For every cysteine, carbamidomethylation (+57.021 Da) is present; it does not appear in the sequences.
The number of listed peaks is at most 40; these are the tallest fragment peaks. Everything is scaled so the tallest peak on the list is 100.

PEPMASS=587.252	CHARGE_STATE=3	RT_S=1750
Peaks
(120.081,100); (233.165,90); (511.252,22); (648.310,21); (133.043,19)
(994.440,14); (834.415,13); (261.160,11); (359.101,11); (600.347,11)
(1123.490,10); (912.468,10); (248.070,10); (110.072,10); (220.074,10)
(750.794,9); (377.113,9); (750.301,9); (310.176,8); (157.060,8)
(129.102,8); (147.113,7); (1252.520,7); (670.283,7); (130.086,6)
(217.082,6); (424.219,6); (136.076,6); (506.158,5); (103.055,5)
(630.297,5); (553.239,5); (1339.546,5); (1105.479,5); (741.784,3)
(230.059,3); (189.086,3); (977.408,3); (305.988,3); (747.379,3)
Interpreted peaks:
Imm-H 110.072
Imm-F 120.081
y1-H2O 129.102
y1-NH3 130.086
Imm-C(cam) 133.043
Imm-Y 136.076
y1 147.113
internal-SE-CO 189.086
internal-SE 217.082
internal-CS-CO 220.074
internal-CS-H2O 230.059
a2 233.165
internal-CS 248.070
b2 261.160
y2 310.176
internal-CSE-H2O 359.101
internal-CSE 377.113
y3 424.219
internal-CSEE 506.158
y4 511.252
y9-H2O^2 553.239
y5-H2O 630.297
y5 648.310
y11^2 670.283
y12-NH3^2 741.784
y6 747.379
y12^2 750.301
y7 834.415
y8-NH3 977.408
y8 994.440
y9-H2O 1105.479
y9 1123.490
y10 1252.520
y11 1339.546
ID: FICSEECSVHSNYK, probability 99%
Chemical formula: C74H110N20O26S2
Calculated monoisotopic mass: 1758.7342 Da
Share of listed intensity explained: 91%
Bonds covered: 12 of 13
Protein's organism: Clostridioides difficile
Precursor neutral mass: 1758.734 Da
Order taken from the database: F1-I2

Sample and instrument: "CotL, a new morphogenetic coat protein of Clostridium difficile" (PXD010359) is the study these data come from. The sample is from Clostridioides difficile 630. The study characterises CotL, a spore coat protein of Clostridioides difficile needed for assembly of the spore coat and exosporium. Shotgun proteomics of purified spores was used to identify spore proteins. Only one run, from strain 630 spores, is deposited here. Conditions of this sample: strain: 630; material: spores; extract: total spore proteins, urea 8 M. Enzyme used for proteolysis: trypsin. The fragmentation method was HCD, and the measurements were made on Q Exactive HF.